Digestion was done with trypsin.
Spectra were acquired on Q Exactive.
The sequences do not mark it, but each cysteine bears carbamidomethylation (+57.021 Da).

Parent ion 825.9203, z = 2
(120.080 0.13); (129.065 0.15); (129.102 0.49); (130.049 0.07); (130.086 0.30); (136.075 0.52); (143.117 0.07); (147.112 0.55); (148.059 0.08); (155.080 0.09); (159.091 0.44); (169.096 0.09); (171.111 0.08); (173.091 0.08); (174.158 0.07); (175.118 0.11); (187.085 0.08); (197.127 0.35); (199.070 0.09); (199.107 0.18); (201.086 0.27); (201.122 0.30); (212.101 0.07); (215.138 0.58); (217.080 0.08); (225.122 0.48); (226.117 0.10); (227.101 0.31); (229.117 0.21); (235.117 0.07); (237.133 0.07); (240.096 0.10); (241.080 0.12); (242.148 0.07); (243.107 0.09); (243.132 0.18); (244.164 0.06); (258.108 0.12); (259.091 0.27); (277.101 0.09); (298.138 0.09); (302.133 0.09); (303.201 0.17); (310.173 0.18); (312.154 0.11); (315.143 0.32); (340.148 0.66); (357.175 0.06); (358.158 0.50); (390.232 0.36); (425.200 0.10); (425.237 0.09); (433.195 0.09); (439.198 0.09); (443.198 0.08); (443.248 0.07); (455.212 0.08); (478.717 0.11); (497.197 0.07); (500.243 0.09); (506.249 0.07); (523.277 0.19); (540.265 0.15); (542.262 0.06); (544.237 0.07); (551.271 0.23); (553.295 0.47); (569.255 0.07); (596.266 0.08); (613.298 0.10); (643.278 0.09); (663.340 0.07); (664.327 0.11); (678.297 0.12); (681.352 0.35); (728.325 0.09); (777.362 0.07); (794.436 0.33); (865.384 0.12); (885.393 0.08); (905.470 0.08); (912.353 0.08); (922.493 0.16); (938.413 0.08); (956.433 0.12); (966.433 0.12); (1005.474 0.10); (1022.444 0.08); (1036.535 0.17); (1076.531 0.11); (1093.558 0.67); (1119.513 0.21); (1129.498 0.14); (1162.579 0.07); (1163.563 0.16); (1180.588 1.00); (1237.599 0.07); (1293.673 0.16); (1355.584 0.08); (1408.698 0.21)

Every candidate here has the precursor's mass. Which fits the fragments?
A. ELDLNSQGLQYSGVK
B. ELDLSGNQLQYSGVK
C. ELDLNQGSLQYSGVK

Option B, ELDLSGNQLQYSGVK. Ion matches (b and y): 11 for A, 14 for B and 11 for C.

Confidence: 99%
Peak identities: 129.102 y1-18, 130.086 y1-17, 136.075 Imm-Y, 147.112 y1, 201.122 internal LS, 215.138 a2, 225.122 b2-18, 229.117 internal LD, 242.148 internal QL, 243.107 internal NQ, 243.132 b2, 303.201 y3, 340.148 b3-18, 358.158 b3, 390.232 y4, 540.265 b5-18, 553.295 y5, 663.340 y6-18, 664.327 y6-17, 681.352 y6, 794.436 y7, 905.470 y8-17, 922.493 y8, 1036.535 y9, 1076.531 y10-17, 1093.558 y10, 1162.579 y11-18, 1163.563 y11-17, 1180.588 y11, 1293.673 y12, 1408.698 y13
Probable co-eluting peptide: GAWVHPEIDNPEYTHDATMYK/3 at m/z 825.38, with 129.065 b2, 310.173 y2, 315.143 b3, 542.262 y4, 551.271 b5, 613.298 y5, 728.325 y6, 777.362 b7, 865.384 y7, 966.433 y8, 1005.474 b9, 1119.513 b10, 1129.498 y9, 1355.584 y11